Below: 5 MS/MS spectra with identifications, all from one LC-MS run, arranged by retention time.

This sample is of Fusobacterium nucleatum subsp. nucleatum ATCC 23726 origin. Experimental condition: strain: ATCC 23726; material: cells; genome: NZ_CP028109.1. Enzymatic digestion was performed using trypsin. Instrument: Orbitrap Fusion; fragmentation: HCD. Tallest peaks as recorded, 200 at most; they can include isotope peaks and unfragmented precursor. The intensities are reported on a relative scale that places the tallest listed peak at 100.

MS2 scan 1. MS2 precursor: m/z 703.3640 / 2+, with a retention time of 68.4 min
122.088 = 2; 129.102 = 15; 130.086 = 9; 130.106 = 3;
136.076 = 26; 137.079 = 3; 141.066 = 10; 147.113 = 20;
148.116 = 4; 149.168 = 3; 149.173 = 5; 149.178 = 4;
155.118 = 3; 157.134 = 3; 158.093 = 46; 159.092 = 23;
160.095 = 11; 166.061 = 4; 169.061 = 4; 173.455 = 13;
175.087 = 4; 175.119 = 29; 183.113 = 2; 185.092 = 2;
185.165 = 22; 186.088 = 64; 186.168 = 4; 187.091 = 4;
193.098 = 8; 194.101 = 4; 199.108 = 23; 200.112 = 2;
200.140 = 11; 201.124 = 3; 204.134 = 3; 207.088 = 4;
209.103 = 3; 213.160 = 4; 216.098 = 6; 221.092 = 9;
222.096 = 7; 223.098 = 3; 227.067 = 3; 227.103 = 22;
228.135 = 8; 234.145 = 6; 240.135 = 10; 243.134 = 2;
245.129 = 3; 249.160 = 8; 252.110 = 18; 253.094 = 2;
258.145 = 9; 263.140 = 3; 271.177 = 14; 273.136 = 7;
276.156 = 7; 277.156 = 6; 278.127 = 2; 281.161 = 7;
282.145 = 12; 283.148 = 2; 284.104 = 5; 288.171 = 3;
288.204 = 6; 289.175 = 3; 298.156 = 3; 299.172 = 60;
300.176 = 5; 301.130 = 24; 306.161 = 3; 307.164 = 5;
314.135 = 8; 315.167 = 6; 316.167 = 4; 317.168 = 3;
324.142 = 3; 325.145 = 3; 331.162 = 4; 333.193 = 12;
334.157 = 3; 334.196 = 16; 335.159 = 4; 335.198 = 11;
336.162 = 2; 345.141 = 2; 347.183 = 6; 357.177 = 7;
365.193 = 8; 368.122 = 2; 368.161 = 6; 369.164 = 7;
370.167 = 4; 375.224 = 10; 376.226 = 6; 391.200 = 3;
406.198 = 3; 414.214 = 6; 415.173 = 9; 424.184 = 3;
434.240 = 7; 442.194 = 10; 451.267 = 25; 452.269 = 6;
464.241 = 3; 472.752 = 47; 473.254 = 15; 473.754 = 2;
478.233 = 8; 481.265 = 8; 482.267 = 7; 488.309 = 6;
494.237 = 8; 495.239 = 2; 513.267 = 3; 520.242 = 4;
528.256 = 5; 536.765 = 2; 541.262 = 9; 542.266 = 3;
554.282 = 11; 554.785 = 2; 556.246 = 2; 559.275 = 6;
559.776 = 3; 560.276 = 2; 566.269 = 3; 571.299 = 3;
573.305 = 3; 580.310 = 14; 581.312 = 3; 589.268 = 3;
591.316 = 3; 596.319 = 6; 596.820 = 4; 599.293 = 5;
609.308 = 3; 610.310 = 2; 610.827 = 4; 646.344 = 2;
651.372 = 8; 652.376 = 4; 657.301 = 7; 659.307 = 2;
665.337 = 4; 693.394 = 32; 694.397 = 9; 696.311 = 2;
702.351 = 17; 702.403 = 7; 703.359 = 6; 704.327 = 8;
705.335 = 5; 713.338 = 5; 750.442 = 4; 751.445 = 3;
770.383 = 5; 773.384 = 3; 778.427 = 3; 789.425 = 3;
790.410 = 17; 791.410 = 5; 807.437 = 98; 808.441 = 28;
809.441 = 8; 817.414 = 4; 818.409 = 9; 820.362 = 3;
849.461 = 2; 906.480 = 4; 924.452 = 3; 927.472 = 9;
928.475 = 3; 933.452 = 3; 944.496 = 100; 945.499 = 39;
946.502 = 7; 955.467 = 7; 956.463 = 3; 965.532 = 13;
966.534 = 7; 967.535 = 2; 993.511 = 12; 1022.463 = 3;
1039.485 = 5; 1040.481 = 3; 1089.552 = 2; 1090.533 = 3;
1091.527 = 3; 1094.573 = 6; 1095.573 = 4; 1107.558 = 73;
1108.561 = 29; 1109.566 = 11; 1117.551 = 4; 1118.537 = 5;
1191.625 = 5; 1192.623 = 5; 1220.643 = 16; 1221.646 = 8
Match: NALYHNIEYLR 99%
From protein: Putative alanine racemase (HMPREF0397_1525, D5RE90); Position in protein: 12-22
Assignments:
y1 +R 175.119
y2 +L 288.204
y3 +Y 451.267
y4 +E 580.310
y5 +I 693.394
y6 +N 807.437
y7 +H 944.496
y7++ 472.752
y8 +Y 1107.558
y8++ 554.282
y9 +L 1220.643
y9++ 610.827
y10++ +A 646.344
b2 +NA 186.088
b3 +L 299.172
b5 +YH 599.293
b6 +N 713.338
b8 +IE 955.467
b8++ 478.233
b9 +Y 1118.537
y3-NH3 434.240
y6-H2O 789.425
y6-NH3 790.410
y7-NH3 927.472
y7-NH3++ 464.241
y8-H2O 1089.552
y8-NH3 1090.533
b2-NH3 169.061
b3-H2O 281.161
b3-NH3 282.145
b6-NH3 696.311
a2 158.093
a3 271.177
a5 571.299
internal-NI-CO 200.140
internal-NI 228.135
internal-IE 243.134
internal-LY-CO 249.160
internal-HN 252.110
internal-YH-CO 273.136
internal-LY 277.156
internal-YH 301.130
internal-NIE 357.177
internal-HNI 365.193
internal-IEY 406.198
internal-LYH 414.214
internal-YHN 415.173
internal-HNIE 494.237
internal-NIEY 520.242
internal-LYHN 528.256
immonium Y 136.076
immonium Y isotope 137.079
b2 isotope 187.091
b3-NH3 isotope 283.148
b3 isotope 300.176
y3 isotope 452.269
y7++ isotope 473.254
y7++ 2nd isotope 473.754
internal-HNIE isotope 495.239
y8++ isotope 554.785
y4 isotope 581.312
y5 isotope 694.397
y6-NH3 isotope 791.410
y6 isotope 808.441
y6 2nd isotope 809.441
y7-NH3 isotope 928.475
y7 isotope 945.499
y7 2nd isotope 946.502
b8 isotope 956.463
y8-NH3 isotope 1091.527
y8 isotope 1108.561
y8 2nd isotope 1109.566
y9 isotope 1221.646
Further peaks fit a co-eluting peptide: IVPESQVYIVEK/2 at m/z 702.39, with y1 147.113, b2 213.160, y2 276.156, y3 375.224, y4 488.309, y5 651.372, y6 750.442, y8 965.532, y9 1094.573, y10 1191.625

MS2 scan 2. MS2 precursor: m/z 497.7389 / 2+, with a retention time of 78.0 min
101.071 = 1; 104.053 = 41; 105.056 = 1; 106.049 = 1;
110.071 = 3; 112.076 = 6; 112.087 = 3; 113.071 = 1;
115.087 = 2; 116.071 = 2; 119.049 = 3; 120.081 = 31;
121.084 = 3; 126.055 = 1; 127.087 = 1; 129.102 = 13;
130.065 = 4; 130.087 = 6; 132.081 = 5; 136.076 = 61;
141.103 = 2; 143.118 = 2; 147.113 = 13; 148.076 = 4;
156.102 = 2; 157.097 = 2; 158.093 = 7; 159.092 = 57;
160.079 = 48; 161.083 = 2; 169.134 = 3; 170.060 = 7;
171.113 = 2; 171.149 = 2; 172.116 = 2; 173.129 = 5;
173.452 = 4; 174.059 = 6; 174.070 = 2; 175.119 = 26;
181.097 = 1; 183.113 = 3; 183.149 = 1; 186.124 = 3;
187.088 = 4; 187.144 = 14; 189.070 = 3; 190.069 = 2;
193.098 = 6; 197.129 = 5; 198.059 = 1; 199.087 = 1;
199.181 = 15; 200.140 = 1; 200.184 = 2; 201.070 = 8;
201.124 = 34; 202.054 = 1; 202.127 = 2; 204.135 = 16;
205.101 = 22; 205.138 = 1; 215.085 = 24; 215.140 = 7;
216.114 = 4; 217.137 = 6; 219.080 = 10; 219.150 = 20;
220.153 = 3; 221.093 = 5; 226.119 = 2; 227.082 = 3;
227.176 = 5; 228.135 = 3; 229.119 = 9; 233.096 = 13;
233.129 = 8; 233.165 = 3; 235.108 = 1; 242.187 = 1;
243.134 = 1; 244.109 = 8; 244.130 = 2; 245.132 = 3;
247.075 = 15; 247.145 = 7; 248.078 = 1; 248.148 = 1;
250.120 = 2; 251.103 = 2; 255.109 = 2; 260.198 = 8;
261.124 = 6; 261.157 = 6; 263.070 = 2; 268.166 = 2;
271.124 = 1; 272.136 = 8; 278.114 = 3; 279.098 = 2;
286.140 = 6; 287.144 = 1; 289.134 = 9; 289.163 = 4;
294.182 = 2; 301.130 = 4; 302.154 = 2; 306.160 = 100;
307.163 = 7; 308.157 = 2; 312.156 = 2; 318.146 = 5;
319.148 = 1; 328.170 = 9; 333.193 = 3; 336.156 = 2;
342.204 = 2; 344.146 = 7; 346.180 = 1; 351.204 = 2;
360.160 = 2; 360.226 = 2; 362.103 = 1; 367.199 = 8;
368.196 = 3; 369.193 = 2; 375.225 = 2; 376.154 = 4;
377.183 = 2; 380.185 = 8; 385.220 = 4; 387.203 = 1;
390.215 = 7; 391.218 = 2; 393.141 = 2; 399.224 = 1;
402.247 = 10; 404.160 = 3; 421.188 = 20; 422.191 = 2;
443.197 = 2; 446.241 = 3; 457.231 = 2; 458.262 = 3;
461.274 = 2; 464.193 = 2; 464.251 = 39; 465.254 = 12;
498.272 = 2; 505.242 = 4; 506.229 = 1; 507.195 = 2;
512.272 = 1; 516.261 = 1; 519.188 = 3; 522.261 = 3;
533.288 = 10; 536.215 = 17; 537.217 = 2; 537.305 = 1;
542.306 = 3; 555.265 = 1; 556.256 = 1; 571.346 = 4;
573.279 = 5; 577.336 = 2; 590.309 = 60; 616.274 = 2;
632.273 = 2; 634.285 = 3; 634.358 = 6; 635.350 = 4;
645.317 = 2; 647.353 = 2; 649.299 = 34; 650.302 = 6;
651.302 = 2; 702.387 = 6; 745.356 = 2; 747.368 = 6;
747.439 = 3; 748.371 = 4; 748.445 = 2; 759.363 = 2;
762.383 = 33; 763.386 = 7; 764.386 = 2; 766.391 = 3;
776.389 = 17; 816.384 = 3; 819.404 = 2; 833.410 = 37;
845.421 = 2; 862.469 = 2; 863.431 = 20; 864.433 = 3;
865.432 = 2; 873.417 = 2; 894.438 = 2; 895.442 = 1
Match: MTLLDDMR 99%
From protein: ABC transporter, solute-binding protein (potD, D5RAM6); Position in protein: 160-167
Assignments:
y1 +R 175.119
y2 +M 306.160
y3 +D 421.188
y4 +D 536.215
y5 +L 649.299
y6 +L 762.383
y7 +T 863.431
b2 +MT 233.096
b3 +L 346.180
y1-NH3 158.093
y2-NH3 289.134
y3-NH3 404.160
y4-NH3 519.188
y5-NH3 632.273
y6-NH3 745.356
y7-H2O 845.421
b2-H2O 215.085
b3-H2O 328.170
a2 205.101
internal-LLD 342.204
internal-LDD 344.146
internal-DDM 362.103
internal-LLDD 457.231
immonium M 104.053
immonium R-NH3 112.087
immonium M isotope 105.056
y2 isotope 307.163
y3 isotope 422.191
y4 isotope 537.217
y5 isotope 650.302
y5 2nd isotope 651.302
y6 isotope 763.386
y6 2nd isotope 764.386
y7 isotope 864.433
y7 2nd isotope 865.432

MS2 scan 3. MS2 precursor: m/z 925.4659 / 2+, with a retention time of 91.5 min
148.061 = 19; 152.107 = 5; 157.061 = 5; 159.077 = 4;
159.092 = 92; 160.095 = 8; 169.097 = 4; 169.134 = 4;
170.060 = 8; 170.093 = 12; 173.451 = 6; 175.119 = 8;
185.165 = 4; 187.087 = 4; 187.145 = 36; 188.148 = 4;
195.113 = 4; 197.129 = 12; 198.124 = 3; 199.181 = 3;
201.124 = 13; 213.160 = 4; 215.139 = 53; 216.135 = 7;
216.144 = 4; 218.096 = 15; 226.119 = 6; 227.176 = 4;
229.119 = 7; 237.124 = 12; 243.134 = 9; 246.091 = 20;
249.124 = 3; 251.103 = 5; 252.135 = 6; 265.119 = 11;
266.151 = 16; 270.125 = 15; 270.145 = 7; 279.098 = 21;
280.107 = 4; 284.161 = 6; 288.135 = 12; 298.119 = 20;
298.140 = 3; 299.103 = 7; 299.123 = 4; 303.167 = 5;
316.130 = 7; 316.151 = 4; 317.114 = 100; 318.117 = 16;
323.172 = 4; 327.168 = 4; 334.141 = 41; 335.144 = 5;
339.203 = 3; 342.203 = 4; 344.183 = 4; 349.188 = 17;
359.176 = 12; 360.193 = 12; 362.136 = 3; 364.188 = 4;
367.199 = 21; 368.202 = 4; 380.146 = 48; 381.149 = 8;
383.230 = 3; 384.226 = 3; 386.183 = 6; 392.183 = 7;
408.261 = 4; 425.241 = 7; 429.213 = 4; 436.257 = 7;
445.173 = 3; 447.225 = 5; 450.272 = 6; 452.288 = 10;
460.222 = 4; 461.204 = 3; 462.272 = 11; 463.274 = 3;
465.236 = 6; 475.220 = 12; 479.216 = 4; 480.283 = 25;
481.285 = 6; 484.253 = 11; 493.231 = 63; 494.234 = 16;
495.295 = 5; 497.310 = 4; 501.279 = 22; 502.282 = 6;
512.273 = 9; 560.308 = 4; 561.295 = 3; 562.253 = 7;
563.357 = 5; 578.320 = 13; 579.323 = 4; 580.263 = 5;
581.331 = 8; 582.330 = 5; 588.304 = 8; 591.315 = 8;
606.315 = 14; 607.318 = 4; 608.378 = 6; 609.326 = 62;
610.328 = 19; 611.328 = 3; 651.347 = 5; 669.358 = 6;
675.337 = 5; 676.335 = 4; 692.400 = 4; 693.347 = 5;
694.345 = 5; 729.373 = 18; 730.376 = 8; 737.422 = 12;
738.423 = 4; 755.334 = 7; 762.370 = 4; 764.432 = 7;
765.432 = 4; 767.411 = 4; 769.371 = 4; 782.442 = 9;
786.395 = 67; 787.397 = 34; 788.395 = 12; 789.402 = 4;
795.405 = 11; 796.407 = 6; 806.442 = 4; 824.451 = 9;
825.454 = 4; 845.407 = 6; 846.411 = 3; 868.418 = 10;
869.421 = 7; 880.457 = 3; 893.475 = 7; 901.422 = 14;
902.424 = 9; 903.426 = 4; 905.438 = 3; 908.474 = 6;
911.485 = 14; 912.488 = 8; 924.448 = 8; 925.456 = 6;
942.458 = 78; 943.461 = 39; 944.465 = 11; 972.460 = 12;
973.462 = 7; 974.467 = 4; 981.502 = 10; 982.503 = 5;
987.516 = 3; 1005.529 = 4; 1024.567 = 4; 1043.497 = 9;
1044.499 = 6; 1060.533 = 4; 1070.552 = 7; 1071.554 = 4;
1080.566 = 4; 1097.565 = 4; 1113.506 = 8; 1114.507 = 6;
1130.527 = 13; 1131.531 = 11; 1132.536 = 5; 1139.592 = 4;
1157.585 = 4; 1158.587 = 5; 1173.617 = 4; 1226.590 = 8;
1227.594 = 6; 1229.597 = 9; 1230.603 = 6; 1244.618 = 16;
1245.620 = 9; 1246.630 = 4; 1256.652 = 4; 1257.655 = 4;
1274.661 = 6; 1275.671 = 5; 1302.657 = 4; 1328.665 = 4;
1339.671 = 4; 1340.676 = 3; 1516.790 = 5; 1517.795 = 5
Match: LTYDISSKPPATIEWE 99%
From protein: GMP synthase [glutamine-hydrolyzing] (guaA, Q8RDR4); Position in protein: 497-512
Assignments:
y1 +E 148.061
y2 +W 334.141
y7 845.407
y8 +P 942.458
y9 +K 1070.552
y10 +S 1157.585
y11 +S 1244.618
b2 +LT 215.139
b4 +YD 493.231
b5 +I 606.315
b6 +S 693.347
b8 +SK 908.474
b9 +P 1005.529
b11 +PA 1173.617
b12 +T 1274.661
b14 +IE 1516.790
y2-H2O 316.130
y3-H2O 445.173
b2-H2O 197.129
b3-H2O 360.193
b4-H2O 475.220
b5-H2O 588.304
b6-H2O 675.337
b7-H2O 762.370
b9-H2O 987.516
b12-H2O 1256.652
a2 187.145
a4 465.236
a5 578.320
internal-PAT-H2O 252.135
internal-PPA 266.151
internal-PAT 270.145
internal-DIS-H2O 298.140
internal-SSK 303.167
internal-DIS 316.151
internal-TIE 344.183
internal-TYD-H2O 362.136
internal-PPAT 367.199
internal-TYD 380.146
internal-PATI 383.230
internal-YDI 392.183
internal-IEW 429.213
internal-YDIS 479.216
internal-PPATI 480.283
internal-PATIE 512.273
internal-PPATIE 609.326
immonium W 159.092
immonium W isotope 160.095
a2 isotope 188.148
b2 isotope 216.144
y2 isotope 335.144
internal-PPAT isotope 368.202
internal-TYD isotope 381.149
internal-PPATI isotope 481.285
b4 isotope 494.234
a5 isotope 579.323
b5 isotope 607.318
internal-PPATIE isotope 610.328
internal-PPATIE 2nd isotope 611.328
b6-H2O isotope 676.335
y7 isotope 846.411
y8 isotope 943.461
y8 2nd isotope 944.465
y9 isotope 1071.554
y10 isotope 1158.587
y11 isotope 1245.620
y11 2nd isotope 1246.630
b12-H2O isotope 1257.655
b12 isotope 1275.671
b14 isotope 1517.795

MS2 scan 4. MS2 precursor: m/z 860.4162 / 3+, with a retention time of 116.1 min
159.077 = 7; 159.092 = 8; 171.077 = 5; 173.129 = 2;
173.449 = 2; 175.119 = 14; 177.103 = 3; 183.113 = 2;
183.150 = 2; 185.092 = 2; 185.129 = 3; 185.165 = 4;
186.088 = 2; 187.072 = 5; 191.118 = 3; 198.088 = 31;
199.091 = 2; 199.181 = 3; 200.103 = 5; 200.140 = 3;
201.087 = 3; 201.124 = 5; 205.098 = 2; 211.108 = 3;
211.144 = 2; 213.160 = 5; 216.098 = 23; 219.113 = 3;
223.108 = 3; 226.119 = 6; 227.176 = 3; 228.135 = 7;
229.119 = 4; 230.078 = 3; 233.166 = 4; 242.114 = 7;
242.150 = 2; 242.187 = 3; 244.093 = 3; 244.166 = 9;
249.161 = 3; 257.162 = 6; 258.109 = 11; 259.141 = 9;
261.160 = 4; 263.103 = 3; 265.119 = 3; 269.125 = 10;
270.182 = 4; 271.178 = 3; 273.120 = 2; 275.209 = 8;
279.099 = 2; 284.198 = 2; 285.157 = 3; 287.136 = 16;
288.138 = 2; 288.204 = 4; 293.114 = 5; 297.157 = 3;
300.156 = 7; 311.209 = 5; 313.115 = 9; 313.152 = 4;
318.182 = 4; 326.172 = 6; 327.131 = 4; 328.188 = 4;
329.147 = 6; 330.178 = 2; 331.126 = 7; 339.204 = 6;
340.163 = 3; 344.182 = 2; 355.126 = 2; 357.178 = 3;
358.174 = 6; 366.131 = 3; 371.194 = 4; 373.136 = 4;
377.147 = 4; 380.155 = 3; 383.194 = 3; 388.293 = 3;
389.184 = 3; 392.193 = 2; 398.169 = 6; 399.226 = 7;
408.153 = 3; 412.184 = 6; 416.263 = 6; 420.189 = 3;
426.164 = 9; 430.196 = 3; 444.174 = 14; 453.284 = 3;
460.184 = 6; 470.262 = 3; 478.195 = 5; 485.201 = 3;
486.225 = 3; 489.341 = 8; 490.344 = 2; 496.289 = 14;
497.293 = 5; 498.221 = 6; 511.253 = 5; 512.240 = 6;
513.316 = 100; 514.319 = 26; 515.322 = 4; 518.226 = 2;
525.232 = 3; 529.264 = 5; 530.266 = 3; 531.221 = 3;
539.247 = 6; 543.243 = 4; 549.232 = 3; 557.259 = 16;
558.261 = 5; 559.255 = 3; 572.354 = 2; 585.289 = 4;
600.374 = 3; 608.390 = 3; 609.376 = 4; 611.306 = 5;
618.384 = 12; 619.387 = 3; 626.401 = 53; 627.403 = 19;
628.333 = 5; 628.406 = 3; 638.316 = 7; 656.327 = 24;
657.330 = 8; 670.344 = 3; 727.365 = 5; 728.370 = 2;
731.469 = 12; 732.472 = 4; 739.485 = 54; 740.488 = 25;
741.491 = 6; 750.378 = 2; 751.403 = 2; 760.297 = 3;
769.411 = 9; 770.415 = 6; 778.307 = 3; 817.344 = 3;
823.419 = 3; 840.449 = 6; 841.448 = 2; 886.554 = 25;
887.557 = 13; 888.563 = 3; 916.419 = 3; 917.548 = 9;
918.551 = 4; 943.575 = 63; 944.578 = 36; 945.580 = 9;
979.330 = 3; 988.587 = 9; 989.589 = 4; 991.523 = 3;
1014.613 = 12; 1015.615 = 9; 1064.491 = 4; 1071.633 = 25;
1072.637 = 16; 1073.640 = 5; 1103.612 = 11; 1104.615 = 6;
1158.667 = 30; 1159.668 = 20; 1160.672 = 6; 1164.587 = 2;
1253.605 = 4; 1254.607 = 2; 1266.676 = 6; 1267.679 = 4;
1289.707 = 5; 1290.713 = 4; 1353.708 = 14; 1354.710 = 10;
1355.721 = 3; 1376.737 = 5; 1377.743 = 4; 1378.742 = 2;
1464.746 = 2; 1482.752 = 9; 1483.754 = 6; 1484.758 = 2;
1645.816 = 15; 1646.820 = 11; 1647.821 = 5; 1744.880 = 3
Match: ASGAAFDNTVYESYDAWIETIKK 99%
From protein: Uncharacterized protein (HMPREF0397_1474, D5RE39); Position in protein: 51-73
Assignments:
y2 +KK 275.209
y3 +I 388.293
y4 +T 489.341
y5 +E 618.384
y6 +I 731.469
y7 +W 917.548
y8 +A 988.587
y9 +D 1103.612
y10 +Y 1266.676
y11 +S 1353.708
y12 +E 1482.752
y13 +Y 1645.816
y13++ 823.419
y14 +V 1744.880
b2 +AS 159.077
b3 +G 216.098
b4 +A 287.136
b5 +A 358.174
y5-H2O 600.374
y12-H2O 1464.746
b3-H2O 198.088
b4-H2O 269.125
b5-H2O 340.163
b9-H2O 817.344
b10-H2O 916.419
a4 259.141
a5 330.178
internal-GAA 200.103
internal-DNT-H2O 313.115
internal-IET-H2O 326.172
internal-DNT 331.126
internal-IET 344.182
internal-SYD 366.131
internal-FDN 377.147
internal-DNTV 430.196
internal-FDNT 478.195
internal-WIET 530.266
immonium W 159.092
b3-H2O isotope 199.091
b4 isotope 288.138
y4 isotope 490.344
y5 isotope 619.387
y6 isotope 732.472
y7 isotope 918.551
y8 isotope 989.589
y9 isotope 1104.615
y10 isotope 1267.679
y11 isotope 1354.710
y11 2nd isotope 1355.721
y12 isotope 1483.754
y12 2nd isotope 1484.758
y13 isotope 1646.820
y13 2nd isotope 1647.821

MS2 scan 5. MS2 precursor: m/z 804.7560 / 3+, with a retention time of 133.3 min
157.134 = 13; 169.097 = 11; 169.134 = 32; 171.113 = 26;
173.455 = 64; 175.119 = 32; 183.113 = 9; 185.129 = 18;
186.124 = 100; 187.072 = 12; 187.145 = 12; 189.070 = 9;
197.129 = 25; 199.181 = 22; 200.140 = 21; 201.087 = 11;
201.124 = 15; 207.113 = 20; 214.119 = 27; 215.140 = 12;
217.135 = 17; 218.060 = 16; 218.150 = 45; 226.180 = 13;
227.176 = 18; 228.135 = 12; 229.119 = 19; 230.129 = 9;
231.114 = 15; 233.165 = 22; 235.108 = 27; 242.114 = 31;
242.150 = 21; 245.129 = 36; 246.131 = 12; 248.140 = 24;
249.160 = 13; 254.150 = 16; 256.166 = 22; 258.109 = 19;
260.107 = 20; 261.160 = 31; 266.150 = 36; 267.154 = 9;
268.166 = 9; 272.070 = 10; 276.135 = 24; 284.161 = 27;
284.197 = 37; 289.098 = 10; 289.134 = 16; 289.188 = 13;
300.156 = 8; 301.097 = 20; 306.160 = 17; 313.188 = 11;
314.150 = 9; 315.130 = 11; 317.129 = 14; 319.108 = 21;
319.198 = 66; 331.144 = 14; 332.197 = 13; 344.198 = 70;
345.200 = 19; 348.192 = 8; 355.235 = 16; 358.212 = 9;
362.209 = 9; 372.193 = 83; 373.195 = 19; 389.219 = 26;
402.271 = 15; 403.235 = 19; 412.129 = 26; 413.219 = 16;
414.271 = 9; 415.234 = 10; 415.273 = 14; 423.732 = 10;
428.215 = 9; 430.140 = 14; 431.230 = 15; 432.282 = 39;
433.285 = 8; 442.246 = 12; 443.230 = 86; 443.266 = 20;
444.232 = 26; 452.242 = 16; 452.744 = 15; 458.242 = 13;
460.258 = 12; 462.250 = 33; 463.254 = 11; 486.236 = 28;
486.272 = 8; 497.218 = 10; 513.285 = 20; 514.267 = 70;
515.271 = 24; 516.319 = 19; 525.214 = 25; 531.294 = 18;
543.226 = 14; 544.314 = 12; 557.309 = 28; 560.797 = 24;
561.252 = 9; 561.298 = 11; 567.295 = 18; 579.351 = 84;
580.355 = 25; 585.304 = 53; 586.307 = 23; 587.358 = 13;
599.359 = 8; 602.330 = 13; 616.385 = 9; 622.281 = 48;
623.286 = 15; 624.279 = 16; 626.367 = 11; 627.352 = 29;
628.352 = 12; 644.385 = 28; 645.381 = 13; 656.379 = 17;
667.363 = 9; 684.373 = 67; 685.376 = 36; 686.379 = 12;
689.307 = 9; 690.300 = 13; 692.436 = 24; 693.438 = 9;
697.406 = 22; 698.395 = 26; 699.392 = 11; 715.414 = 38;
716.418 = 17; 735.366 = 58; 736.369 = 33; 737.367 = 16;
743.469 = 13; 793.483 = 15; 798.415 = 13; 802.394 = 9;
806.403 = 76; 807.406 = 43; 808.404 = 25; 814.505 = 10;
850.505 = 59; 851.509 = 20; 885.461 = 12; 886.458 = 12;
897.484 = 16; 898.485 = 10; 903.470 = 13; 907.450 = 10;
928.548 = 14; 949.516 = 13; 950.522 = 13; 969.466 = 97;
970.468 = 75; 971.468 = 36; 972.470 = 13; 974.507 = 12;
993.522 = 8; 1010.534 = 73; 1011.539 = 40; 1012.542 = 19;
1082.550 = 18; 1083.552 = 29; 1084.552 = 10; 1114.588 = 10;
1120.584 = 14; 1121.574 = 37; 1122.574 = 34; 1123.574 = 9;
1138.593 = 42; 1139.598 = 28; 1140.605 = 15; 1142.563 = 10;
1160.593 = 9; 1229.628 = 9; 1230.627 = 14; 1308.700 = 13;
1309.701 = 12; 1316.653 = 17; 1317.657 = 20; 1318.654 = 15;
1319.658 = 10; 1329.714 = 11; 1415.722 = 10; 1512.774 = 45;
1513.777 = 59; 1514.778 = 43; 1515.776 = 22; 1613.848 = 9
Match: QFLAALAMGAEGIQC(cam)GTIFLTAK selected as M+1 90%
Assignments:
y2 +AK 218.150
y3 +T 319.198
y4 +L 432.282
y5 +F 579.351
y6 +I 692.436
y7 +T 793.483
y8 +G 850.505
y9 +C(cam) 1010.534
y10 +Q 1138.593
y12 +GI 1308.700
b2 +QF 276.135
b3 +L 389.219
b4 +A 460.258
b5 +A 531.294
b7 +LA 715.414
b9 +MG 903.470
b10 +A 974.507
y2-H2O 200.140
y2-NH3 201.124
y4-H2O 414.271
y10-H2O 1120.584
y10-NH3 1121.574
y10-H2O++ 560.797
b3-NH3 372.193
b4-H2O 442.246
b4-NH3 443.230
b5-H2O 513.285
b5-NH3 514.267
b6-H2O 626.367
b6-NH3 627.352
b7-H2O 697.406
b7-NH3 698.395
b9-H2O 885.461
b12-H2O 1142.563
a2 248.140
precursor-H2O+++ 798.415
internal-LAA 256.166
internal-GAE 258.109
internal-AMG 260.107
internal-EGI 300.156
internal-C(cam)GT-H2O 301.097
internal-GAEG 315.130
internal-C(cam)GT 319.108
internal-AMGA 331.144
internal-FLA 332.197
internal-TIF-H2O 344.198
internal-TIF 362.209
internal-FLAA 403.235
internal-EGIQ 428.215
internal-TIF-H2O isotope 345.200
b3-NH3 isotope 373.195
y4 isotope 433.285
b4-NH3 isotope 444.232
b5-NH3 isotope 515.271
y10-H2O++ isotope 561.298
y5 isotope 580.355
b6-NH3 isotope 628.352
y6 isotope 693.438
b7 isotope 716.418
y8 isotope 851.509
b9-H2O isotope 886.458
y9 isotope 1011.539
y9 2nd isotope 1012.542
y10-NH3 isotope 1122.574
y10-NH3 2nd isotope 1123.574
y10 isotope 1139.598
y10 2nd isotope 1140.605
y12 isotope 1309.701